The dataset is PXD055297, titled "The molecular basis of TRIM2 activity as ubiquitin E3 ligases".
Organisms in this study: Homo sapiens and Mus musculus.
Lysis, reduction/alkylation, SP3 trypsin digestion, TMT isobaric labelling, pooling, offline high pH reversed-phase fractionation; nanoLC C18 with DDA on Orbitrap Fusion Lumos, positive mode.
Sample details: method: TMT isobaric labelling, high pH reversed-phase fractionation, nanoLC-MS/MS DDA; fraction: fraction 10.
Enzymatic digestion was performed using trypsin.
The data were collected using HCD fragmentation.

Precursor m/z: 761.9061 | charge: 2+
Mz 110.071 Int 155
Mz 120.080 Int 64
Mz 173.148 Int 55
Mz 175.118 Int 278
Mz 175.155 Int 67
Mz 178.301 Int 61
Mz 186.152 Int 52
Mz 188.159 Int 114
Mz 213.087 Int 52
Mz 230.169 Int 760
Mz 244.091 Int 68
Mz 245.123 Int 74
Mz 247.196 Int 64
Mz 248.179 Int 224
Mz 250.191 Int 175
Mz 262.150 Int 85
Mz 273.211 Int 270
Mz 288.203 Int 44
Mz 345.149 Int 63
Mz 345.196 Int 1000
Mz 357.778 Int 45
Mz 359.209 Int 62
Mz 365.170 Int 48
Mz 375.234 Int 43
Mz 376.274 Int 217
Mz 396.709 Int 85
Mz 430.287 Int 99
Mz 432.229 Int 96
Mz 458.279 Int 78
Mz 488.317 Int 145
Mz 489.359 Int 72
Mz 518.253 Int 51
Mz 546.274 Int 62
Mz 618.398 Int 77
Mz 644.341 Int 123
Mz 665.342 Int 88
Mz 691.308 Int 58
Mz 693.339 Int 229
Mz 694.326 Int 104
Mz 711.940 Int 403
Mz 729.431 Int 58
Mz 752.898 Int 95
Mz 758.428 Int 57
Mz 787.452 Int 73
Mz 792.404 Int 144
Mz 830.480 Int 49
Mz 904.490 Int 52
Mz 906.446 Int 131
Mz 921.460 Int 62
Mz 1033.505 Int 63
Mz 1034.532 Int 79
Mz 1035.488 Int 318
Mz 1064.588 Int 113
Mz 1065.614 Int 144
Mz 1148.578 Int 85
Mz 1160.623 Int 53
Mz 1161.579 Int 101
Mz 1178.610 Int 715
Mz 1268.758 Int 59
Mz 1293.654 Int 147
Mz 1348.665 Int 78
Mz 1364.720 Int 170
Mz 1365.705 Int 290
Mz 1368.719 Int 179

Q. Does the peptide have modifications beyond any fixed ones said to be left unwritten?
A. Yes, the following: a TMT 6/10/11-plex tag on the N-terminus and deamidation on N1.

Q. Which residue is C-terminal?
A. Arginine, i.e. R.

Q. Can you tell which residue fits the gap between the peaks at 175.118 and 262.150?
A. The gap is 87.032, which matches serine (S), residue mass 87.032.

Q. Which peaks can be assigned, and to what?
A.
120.080 → imm. F
175.118 → y1
230.169 → intact tag
244.091 → int NE
245.123 → y2-NH3
262.150 → y2
345.196 → b1
375.234 → y3
488.317 → y4
546.274 → b3
665.342 → a4
693.339 → b4
752.898 → p-H2O(2+)
792.404 → b5
830.480 → y7
906.446 → b6
1035.488 → b7
1148.578 → b8
1161.579 → y10-NH3
1178.610 → y10

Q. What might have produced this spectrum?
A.
1. [TMT6plex]-N[Deamidated]NSFVNEIISR (98%)

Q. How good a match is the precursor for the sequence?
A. Against the calculated m/z of 761.9068, the error is -0.9 ppm.

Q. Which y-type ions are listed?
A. y1, y2, y3, y4, y7 and y10.

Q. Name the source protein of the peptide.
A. DNA mismatch repair protein Msh2 (MSH2, P43246, Homo sapiens), residues 919 to 929 (other genes whose proteins hold it: 1).

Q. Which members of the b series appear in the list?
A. b1, b3, b4, b5, b6, b7 and b8.